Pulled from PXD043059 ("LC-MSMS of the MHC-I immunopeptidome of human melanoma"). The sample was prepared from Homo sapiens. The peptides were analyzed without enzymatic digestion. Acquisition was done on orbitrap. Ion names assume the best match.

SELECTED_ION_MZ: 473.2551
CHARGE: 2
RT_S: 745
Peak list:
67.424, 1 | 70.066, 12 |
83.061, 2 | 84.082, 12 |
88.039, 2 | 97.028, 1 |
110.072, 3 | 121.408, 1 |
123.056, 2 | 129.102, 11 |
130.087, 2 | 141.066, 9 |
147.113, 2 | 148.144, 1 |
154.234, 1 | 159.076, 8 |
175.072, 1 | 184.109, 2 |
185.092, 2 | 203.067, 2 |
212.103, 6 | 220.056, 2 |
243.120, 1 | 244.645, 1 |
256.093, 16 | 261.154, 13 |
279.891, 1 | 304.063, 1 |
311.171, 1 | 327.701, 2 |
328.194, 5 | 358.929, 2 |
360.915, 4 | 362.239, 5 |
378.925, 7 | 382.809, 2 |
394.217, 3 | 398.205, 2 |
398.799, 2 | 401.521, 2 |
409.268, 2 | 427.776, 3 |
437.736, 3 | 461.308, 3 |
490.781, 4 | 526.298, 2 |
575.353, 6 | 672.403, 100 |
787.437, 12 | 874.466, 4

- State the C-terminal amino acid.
  K, lysine.

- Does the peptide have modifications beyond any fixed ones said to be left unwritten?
  Modifications to report: none.

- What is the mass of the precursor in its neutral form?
  A neutral mass of 944.496 Da follows from (m/z − 1.00728) × 2.

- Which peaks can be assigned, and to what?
  y1 +K at 147.11 | y3 +SK at 362.24 | y4 +V at 461.31 | y5 +N at 575.35 | y6 +P at 672.40 | y7 +D at 787.44 | y7^2 at 394.22 | y8 +S at 874.47 | y8^2 at 437.74 | b2 +AS at 159.08 | y1-H2O at 129.10 | y1-NH3 at 130.09 | y6-H2O^2 at 327.70 | y6-NH3^2 at 328.19 | b2-H2O at 141.07 | b3-H2O at 256.09 | SD-CO internal at 175.07 | PN-CO internal at 184.11 | SD internal at 203.07 | PN internal at 212.10 | PNV internal at 311.17 | PNVS internal at 398.21 | PNVSK internal at 526.30 | imm(P) at 70.07 | imm(K-NH3) at 84.08 | imm(D) at 88.04

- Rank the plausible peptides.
  #1 ASDPNVSKK (prob. 0.99)

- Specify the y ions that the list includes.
  y1, y3, y4, y5, y6, y7 and y8.

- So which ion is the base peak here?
  Ion: y6. m/z: 672.403. Corresponds to the last 6 residues (PNVSKK), charge 1+.

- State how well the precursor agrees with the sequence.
  Compared with the calculated m/z (473.2536), the error amounts to +3.1 ppm.